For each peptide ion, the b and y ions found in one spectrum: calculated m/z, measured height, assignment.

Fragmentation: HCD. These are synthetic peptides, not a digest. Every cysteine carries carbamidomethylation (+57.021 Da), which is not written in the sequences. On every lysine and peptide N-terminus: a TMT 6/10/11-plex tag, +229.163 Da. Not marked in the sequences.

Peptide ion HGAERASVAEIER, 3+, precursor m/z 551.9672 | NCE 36
  175.1190	77 <y1>
  248.1475	2 <b3++>
  304.1616	4 <y2>
  312.6688	3 <b4++>
  367.2291	13 <b1>
  390.7193	21 <b5++>
  417.2456	28 <y3>
  424.2506	5 <b2>
  426.2379	3 <b6++>
  469.7539	7 <b7++>
  495.2877	10 <b3>
  515.7856	23 <y9++>
  519.2881	10 <b8++>
  546.2882	30 <y4>
  554.8067	21 <b9++>
  615.8255	4 <y11++>
  617.3253	37 <y5>
  619.3279	100 <b10++>
  624.3303	17 <b4>
  644.3362	27 <y12++>
  675.8700	31 <b11++>
  716.3937	13 <y6>
  740.3913	47 <b12++>
  803.4258	22 <y7>
  874.4629	21 <y8>

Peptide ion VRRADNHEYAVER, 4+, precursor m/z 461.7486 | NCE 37
  175.1190	47 <y1>
  276.5065	33 <b5+++>
  304.1616	21 <y2>
  314.5208	8 <b6+++>
  321.2241	3 <b3++>
  356.7426	4 <b4++>
  360.2071	42 <b7+++>
  403.2299	96 <y3>
  414.2561	59 <b5++>
  452.2196	12 <y7++>
  457.5757	18 <b9+++>
  471.2776	46 <b6++>
  474.2671	89 <y4>
  481.2548	8 <b10+++>
  509.2411	4 <y8++>
  539.8070	41 <b7++>
  557.2918	3 <b12+++>
  604.3283	23 <b8++>
  637.3304	100 <y5>
  685.8600	5 <b9++>
  721.3785	7 <b10++>
  766.3730	30 <y6>
  1017.4749	3 <y8>

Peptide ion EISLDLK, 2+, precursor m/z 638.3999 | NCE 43
  359.2128	100 <b1>
  376.2757	45 <y1>
  472.2969	30 <b2>
  489.3598	32 <y2>
  559.3289	19 <b3>
  604.3867	10 <y3>
  672.4130	5 <b4>
  717.4708	3 <y4>
  787.4399	29 <b5>
  804.5028	5 <y5>
  900.5240	2 <b6>

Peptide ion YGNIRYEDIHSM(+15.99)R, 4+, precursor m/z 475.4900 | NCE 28
  175.1190	2 <y1>
  273.6263	16 <y4++>
  330.1683	38 <y5++>
  409.1864	13 <y3>
  417.2452	2 <b5++>
  497.5912	3 <b10+++>
  533.7347	1 <y8++>
  546.2453	3 <y4>
  563.2982	2 <b7++>
  564.2979	2 <b3>
  620.8116	100 <b8++>
  677.3536	11 <b9++>

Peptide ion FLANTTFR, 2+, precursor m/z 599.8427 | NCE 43
  175.1190	100 <y1>
  322.1874	19 <y2>
  377.2386	82 <b1>
  423.2350	13 <y3>
  490.3227	69 <b2>
  524.2827	8 <y4>
  561.3598	76 <b3>
  638.3256	9 <y5>
  675.4027	83 <b4>
  709.3628	20 <y6>
  776.4504	29 <b5>
  822.4468	32 <y7>
  877.4981	10 <b6>

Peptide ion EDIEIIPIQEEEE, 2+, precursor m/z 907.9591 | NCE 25
  148.0604	3 <y1>
  277.1030	3 <y2>
  359.2128	1 <b1>
  406.1456	1 <y3>
  474.2397	2 <b2>
  535.1882	3 <y4>
  587.3238	3 <b3>
  663.2468	6 <y5>
  716.3664	5 <b4>
  829.4504	27 <b5>
  873.3836	53 <y7>
  942.5345	100 <b6>
  986.4677	5 <y8>
  1152.6714	7 <b8>
  1280.7300	3 <b9>
  1409.7726	2 <b10>
  1538.8151	1 <b11>

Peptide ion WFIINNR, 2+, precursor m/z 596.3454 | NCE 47
  175.1190	68 <y1>
  289.1619	13 <y2>
  403.2048	14 <y3>
  416.2495	77 <b1>
  516.2889	13 <y4>
  563.3179	100 <b2>
  629.3729	8 <y5>
  676.4020	39 <b3>
  776.4413	14 <y6>
  789.4861	5 <b4>
  903.5290	1 <b5>

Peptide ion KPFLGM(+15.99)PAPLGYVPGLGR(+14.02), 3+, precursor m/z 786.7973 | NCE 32
  189.1346	5 <y1>
  246.1561	1 <y2>
  257.1608	2 <y5++>
  294.2177	6 <b1++>
  416.2783	7 <b3++>
  472.8203	14 <b4++>
  501.3311	28 <b5++>
  513.3143	34 <y5>
  521.8058	29 <y10++>
  557.3244	2 <y11++>
  574.8488	100 <b6++>
  587.4281	18 <b1>
  605.8508	7 <y12++>
  612.3828	10 <y6>
  623.3751	10 <b7++>
  658.8937	96 <b8++>
  707.4200	1 <b9++>
  763.9621	6 <b10++>
  775.4461	7 <y7>
  792.4728	5 <b11++>
  831.5493	1 <b3>
  832.4676	22 <y8>
  874.0045	3 <b12++>
  923.5387	3 <b13++>
  944.6334	3 <b4>
  945.5516	6 <y9>
  1001.6548	5 <b5>
  1042.6044	58 <y10>
  1113.6415	4 <y11>
  1148.6902	6 <b6>
  1210.6942	14 <y12>
  1316.7800	3 <b8>

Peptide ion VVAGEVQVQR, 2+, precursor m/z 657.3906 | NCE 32
  175.1190	53 <y1>
  303.1775	7 <y2>
  329.2386	100 <b1>
  402.2459	6 <y3>
  428.3070	50 <b2>
  499.3441	28 <b3>
  530.3045	6 <y4>
  556.3656	8 <b4>
  629.3729	34 <y5>
  685.4082	62 <b5>
  758.4155	4 <y6>
  784.4766	30 <b6>
  815.4370	27 <y7>
  886.4741	47 <y8>
  912.5352	35 <b7>
  985.5425	82 <y9>
  1011.6036	18 <b8>
  1139.6622	13 <b9>